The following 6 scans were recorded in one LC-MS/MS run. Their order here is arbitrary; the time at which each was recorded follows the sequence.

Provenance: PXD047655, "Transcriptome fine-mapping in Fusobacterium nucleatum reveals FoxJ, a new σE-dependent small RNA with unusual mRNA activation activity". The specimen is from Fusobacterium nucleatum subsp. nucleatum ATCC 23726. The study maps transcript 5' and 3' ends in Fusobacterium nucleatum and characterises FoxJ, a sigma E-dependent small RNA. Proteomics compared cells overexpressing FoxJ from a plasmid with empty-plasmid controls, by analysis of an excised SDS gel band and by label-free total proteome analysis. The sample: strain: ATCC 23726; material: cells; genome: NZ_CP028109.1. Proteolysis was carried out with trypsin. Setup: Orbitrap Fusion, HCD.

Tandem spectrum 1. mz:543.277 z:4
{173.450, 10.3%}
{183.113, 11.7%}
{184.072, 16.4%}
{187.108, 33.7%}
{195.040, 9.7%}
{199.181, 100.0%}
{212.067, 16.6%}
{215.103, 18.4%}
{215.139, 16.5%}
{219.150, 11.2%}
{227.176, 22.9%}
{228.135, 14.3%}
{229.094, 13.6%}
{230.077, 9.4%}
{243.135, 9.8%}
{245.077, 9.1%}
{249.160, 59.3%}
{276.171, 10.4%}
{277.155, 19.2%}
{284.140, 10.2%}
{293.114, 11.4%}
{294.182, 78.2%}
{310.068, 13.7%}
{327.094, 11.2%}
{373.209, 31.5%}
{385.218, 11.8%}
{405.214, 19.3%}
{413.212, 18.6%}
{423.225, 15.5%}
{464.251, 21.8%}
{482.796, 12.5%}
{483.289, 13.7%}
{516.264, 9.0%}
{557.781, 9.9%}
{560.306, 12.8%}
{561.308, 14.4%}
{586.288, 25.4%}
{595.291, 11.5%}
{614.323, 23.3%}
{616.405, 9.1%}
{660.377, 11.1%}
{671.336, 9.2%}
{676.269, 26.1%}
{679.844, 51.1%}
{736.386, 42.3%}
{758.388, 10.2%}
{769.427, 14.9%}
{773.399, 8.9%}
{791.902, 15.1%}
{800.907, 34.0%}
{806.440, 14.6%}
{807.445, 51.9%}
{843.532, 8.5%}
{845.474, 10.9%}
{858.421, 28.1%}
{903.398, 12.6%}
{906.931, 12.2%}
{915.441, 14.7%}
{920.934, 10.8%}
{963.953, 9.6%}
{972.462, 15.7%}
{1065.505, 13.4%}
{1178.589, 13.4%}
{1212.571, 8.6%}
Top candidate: LLNNDELMIRDEKYEFK (0.99)
What each peak is: 199.18 [a2]; 215.14 [EL-CO internal]; 227.18 [b2]; 228.14 [LN internal]; 229.09 [NN internal]; 230.08 [ND internal]; 243.14 [EL internal]; 245.08 [DE internal]; 276.17 [y2-H2O]; 277.16 [y2-NH3]; 293.11 [YE internal]; 294.18 [y2]; 385.22 [IRD internal]; 405.21 [y3-H2O]; 413.21 [y6-H2O²⁺]; 423.23 [y3]; 516.26 [MIRD internal]; 557.78 [y8²⁺]; 586.29 [y4]; 614.32 [y9²⁺]; 671.34 [y10-NH3²⁺]; 679.84 [y10²⁺]; 736.39 [y11²⁺]; 791.90 [y12-H2O²⁺]; 800.91 [y12²⁺]; 858.42 [y13²⁺]; 906.93 [y14-NH3²⁺]; 915.44 [y14²⁺]; 963.95 [y15-NH3²⁺]; 972.46 [y15²⁺]
Recorded at 79.0 min

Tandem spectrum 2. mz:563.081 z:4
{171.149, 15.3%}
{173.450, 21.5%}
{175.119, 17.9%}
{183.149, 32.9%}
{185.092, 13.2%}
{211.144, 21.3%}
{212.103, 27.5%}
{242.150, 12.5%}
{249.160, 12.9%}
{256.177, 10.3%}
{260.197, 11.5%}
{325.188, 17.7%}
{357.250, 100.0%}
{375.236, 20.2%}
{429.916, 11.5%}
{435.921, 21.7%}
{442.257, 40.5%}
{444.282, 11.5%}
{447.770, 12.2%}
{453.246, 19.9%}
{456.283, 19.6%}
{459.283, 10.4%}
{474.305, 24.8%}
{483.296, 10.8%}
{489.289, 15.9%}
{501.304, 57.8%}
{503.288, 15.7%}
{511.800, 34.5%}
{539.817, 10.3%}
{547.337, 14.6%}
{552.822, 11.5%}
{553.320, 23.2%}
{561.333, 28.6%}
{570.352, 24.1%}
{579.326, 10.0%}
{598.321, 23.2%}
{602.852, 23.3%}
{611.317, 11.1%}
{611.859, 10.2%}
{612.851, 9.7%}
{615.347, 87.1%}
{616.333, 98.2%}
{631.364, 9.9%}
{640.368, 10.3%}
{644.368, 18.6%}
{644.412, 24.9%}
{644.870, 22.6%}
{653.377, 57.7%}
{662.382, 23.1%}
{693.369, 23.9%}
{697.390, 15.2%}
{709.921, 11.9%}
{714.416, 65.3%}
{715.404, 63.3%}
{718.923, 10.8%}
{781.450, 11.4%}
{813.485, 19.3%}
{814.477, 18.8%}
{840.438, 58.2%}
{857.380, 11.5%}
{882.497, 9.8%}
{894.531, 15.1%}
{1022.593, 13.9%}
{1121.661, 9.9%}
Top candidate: RVWKPNLQVTTLVVNGSPIK (0.90)
What each peak is: 183.15 [PI-CO internal]; 185.09 [SP internal]; 211.14 [PI internal]; 212.10 [PN internal]; 242.15 [y5-H2O²⁺]; 256.18 [b2]; 260.20 [y2]; 325.19 [PNL internal]; 357.25 [y3]; 442.26 [b3]; 444.28 [y4]; 447.77 [b7²⁺]; 453.25 [PNLQ internal]; 483.30 [y5-H2O]; 501.30 [y5]; 503.29 [b8-NH3²⁺]; 511.80 [b8²⁺]; 552.82 [b9-NH3²⁺]; 561.33 [b9²⁺]; 570.35 [b4]; 598.32 [y6-NH3]; 602.85 [b10-H2O²⁺]; 611.86 [b10²⁺]; 615.35 [y6]; 653.38 [b11-H2O²⁺]; 662.38 [b11²⁺]; 697.39 [y7-NH3]; 709.92 [b12-H2O²⁺]; 714.42 [y7]; 718.92 [b12²⁺]; 781.45 [b6]; 813.49 [y8]; 894.53 [b7]; 1022.59 [b8]; 1121.66 [b9]
Recorded at 90.0 min

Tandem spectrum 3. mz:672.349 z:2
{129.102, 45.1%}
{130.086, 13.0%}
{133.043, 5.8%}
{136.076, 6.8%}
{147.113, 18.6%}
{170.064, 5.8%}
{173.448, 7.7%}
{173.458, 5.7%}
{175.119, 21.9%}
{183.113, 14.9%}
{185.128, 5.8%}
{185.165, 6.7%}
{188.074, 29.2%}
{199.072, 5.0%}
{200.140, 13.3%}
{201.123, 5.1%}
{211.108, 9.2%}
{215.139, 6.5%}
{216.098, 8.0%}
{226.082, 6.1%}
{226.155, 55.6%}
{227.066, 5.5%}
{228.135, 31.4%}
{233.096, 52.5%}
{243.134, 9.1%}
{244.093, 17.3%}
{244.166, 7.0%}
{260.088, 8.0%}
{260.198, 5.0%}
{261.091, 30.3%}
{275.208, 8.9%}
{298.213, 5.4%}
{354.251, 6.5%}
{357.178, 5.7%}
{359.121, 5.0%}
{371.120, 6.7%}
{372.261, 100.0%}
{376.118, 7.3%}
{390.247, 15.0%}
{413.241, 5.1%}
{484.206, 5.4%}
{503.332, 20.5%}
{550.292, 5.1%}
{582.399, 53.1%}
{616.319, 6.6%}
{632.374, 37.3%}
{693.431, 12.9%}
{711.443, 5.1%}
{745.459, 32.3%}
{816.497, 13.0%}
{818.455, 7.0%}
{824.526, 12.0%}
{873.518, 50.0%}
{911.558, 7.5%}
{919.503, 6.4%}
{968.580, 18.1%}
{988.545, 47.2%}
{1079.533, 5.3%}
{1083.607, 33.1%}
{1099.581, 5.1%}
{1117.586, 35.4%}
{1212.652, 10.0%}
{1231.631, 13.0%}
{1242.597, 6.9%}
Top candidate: MEDGSLEPLPKK (0.99)
What each peak is: 129.10 [y1-H2O]; 130.09 [y1-NH3]; 147.11 [y1]; 233.10 [a2]; 260.09 [DGS internal]; 261.09 [b2]; 275.21 [y2]; 354.25 [y3-H2O]; 372.26 [y3]; 376.12 [b3]; 582.40 [y5]; 693.43 [y6-H2O]; 711.44 [y6]; 824.53 [y7]; 911.56 [y8]; 968.58 [y9]; 1083.61 [y10]; 1212.65 [y11]
Further peaks fit a co-eluting peptide: INEDGAIEISKR, charge 2, m/z 672.86; its peaks: 175.12 [y1]; 228.14 [b2]; 357.18 [b3]; 390.25 [y3]; 503.33 [y4]; 632.37 [y5]; 745.46 [y6]; 816.50 [y7]; 873.52 [y8]; 988.55 [y9]; 1117.59 [y10]; 1231.63 [y11]
Recorded at 51.9 min

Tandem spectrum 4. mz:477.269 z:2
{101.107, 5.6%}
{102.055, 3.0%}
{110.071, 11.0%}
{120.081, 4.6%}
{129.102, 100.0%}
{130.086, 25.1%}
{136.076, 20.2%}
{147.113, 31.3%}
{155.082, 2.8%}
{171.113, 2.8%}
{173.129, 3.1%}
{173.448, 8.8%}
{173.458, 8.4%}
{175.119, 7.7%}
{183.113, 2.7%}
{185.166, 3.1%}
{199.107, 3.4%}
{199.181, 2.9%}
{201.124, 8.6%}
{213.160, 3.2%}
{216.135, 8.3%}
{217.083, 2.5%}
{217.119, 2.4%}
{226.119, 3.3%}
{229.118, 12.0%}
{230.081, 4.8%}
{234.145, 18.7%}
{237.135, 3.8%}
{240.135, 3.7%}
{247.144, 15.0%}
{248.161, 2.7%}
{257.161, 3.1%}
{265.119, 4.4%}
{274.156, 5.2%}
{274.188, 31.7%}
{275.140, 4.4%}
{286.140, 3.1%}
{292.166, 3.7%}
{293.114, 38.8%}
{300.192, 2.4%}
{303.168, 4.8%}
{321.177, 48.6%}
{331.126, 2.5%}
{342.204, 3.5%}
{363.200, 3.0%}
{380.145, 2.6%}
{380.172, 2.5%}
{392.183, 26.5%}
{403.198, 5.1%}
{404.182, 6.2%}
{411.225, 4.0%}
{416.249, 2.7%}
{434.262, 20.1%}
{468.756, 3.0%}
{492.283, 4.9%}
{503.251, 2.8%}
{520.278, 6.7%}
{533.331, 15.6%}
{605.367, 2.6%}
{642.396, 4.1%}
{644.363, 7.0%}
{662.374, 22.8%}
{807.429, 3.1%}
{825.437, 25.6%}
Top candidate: KYEVISSK (0.99)
What each peak is: 101.11 [a1]; 102.06 [immonium E]; 129.10 [y1-H2O]; 130.09 [y1-NH3]; 136.08 [immonium Y]; 147.11 [y1]; 173.13 [IS-CO internal]; 183.11 [IS-H2O internal]; 185.17 [VI-CO internal]; 201.12 [IS internal]; 213.16 [VI internal]; 216.14 [y2-H2O]; 217.12 [y2-NH3]; 229.12 [EV internal]; 234.15 [y2]; 265.12 [YE-CO internal]; 274.16 [b2-H2O]; 275.14 [b2-NH3]; 292.17 [b2]; 293.11 [YE internal]; 300.19 [VIS internal]; 303.17 [y3-H2O]; 321.18 [y3]; 342.20 [EVI internal]; 392.18 [YEV internal]; 403.20 [b3-H2O]; 404.18 [b3-NH3]; 416.25 [y4-H2O]; 434.26 [y4]; 468.76 [precursor-NH3²⁺]; 492.28 [a4]; 503.25 [b4-NH3]; 520.28 [b4]; 533.33 [y5]; 644.36 [y6-H2O]; 662.37 [y6]; 807.43 [b7]; 825.44 [y7]
Recorded at 35.4 min

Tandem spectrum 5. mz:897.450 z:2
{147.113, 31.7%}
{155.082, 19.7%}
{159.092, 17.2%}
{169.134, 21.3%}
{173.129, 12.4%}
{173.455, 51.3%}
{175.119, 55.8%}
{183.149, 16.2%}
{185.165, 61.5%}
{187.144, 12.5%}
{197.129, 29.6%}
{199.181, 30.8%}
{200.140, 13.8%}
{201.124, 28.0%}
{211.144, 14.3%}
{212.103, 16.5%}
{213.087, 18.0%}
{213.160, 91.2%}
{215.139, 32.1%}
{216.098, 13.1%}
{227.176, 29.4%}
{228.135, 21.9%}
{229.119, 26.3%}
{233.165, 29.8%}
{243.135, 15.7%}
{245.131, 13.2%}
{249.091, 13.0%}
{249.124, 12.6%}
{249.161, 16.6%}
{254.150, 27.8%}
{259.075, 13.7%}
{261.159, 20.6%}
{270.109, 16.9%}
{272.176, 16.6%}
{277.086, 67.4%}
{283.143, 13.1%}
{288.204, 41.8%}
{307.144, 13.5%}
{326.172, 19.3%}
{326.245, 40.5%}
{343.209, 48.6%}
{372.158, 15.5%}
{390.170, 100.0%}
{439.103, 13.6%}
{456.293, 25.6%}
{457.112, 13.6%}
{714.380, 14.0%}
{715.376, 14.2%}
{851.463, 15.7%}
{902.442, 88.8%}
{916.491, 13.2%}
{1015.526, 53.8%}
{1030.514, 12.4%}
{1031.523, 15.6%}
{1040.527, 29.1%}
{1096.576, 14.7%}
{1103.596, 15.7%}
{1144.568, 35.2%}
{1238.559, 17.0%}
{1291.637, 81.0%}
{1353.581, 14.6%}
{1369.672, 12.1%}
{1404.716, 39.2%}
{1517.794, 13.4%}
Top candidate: M[+15.9949]ELLFEIGMEEIPAR (0.90)
What each peak is: 175.12 [y1]; 213.09 [b2-CH4SO]; 249.09 [a2]; 259.08 [b2-H2O]; 277.09 [b2]; 326.17 [b3-CH4SO]; 343.21 [y3]; 372.16 [b3-H2O]; 390.17 [b3]; 456.29 [y4]; 714.38 [y6]; 902.44 [y8]; 1015.53 [y9]; 1144.57 [y10]; 1291.64 [y11]; 1404.72 [y12]; 1517.79 [y13]
Recorded at 116.9 min

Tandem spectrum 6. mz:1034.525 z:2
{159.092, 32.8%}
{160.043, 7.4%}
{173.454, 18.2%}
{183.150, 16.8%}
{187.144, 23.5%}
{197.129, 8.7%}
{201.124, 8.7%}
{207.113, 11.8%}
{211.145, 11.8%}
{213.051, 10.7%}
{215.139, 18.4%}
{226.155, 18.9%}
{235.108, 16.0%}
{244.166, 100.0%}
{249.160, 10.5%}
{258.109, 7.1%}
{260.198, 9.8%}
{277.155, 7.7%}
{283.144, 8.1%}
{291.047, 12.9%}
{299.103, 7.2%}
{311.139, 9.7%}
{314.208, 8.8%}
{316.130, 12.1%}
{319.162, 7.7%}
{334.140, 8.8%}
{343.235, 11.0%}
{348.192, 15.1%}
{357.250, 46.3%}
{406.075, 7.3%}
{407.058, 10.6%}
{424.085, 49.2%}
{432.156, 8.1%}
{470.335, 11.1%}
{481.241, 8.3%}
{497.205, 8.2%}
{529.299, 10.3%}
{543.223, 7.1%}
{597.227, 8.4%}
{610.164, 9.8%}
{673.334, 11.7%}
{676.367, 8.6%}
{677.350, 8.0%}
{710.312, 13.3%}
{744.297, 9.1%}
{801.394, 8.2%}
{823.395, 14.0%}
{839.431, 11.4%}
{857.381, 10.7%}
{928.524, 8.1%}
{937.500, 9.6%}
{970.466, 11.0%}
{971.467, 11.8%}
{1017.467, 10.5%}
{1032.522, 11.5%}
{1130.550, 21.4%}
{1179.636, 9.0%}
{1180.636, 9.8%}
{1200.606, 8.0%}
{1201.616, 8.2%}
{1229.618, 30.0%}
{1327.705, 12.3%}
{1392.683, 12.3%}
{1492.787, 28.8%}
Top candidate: KMGNEIQESLVYFGEVPK (0.99)
What each peak is: 226.16 [y2-H2O]; 244.17 [y2]; 316.13 [FGE-H2O internal]; 334.14 [FGE internal]; 343.24 [y3]; 432.16 [MGNE internal]; 497.21 [YFGE internal]; 529.30 [y5]; 543.22 [b5-NH3]; 673.33 [b6]; 676.37 [y6]; 801.39 [b7]; 839.43 [y7]; 1017.47 [b9]; 1130.55 [b10]; 1229.62 [b11]; 1392.68 [b12]
Recorded at 101.4 min